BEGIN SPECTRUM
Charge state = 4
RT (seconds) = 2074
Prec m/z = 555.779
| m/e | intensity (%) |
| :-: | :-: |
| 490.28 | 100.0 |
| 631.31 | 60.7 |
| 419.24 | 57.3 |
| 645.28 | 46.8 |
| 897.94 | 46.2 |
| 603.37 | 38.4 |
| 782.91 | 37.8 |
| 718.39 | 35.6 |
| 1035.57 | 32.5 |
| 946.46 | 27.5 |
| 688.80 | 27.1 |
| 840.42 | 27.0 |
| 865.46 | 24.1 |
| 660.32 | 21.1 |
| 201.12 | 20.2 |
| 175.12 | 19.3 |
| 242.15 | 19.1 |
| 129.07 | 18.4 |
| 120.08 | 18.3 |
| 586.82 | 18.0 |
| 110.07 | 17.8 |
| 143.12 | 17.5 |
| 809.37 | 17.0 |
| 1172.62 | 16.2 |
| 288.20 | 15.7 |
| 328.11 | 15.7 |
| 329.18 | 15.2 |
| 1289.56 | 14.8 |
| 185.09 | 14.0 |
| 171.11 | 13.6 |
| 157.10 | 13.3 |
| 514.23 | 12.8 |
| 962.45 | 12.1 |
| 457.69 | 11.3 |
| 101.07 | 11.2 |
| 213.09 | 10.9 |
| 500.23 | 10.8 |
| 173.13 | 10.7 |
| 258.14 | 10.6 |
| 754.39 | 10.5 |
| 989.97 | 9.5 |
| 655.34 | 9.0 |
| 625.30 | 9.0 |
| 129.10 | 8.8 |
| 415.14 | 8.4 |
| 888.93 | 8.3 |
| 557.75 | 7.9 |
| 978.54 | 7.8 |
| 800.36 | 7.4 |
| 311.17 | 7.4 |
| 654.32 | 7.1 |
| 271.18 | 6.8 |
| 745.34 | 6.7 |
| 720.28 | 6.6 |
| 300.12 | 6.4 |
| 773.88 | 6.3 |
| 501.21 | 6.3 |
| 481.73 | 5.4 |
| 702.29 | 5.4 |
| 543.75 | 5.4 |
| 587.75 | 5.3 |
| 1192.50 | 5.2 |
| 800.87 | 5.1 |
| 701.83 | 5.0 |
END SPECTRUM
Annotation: {"y1 +R": 175.12, "y2 +I": 288.20, "y3 +M": 419.24, "y4 +A": 490.28, "y5 +I": 603.37, "y6 +D": 718.39, "y7 +F": 865.46, "y8 +L": 978.54, "y9 +G": 1035.57, "y10 +H": 1172.62, "y10²⁺": 586.82, "y11²⁺ +H": 655.34, "y13²⁺ +PT": 754.39, "y14²⁺ +G": 782.91, "y15²⁺ +D": 840.42, "y16²⁺ +D": 897.94, "y17²⁺ +P": 946.46, "y17³⁺": 631.31, "y18²⁺ +S": 989.97, "y18³⁺": 660.32, "b2 +AG": 129.07, "b3 +L": 242.15, "b4 +S": 329.18, "b16²⁺": 809.37, "y2-NH3": 271.18, "y16-H2O²⁺": 888.93, "b4-H2O": 311.17, "b16-H2O²⁺": 800.36, "a2": 101.07, "int. GL-CO": 143.12, "int. SP-CO": 157.10, "int. GL": 171.11, "int. LS-CO": 173.13, "int. SP": 185.09, "int. LS": 201.12, "int. PD": 213.09, "int. GLS": 258.14, "int. SPD": 300.12, "int. PDD": 328.11, "imm. H": 110.07, "imm. F": 120.08}
Candidates, best first: {"AGLSPDDGPTHHGLFDIAMIR": "firm"}
Molecular formula: C97H150N28O30S | Calculated mass: 2219.0793 Da | Intensity explained: 79% | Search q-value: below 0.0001 | From protein: 1-deoxy-D-xylulose-5-phosphate synthase (dxs, B2UMV1) | Measured neutral mass: 2219.087 Da | Order not fixed by the main ion series: A1-G2, P9-T10

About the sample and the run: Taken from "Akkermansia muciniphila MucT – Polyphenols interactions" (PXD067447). Sampled organism(s): Akkermansia muciniphila ATCC BAA-835. Recorded for this sample: strain: MucT (ATCC BAA-835); material: cells; medium: basal medium; treatment: vehicle control; time: 12 h. Proteins were subjected to digestion with trypsin. MS2 spectra: HCD, acquired on Orbitrap Exploris 480.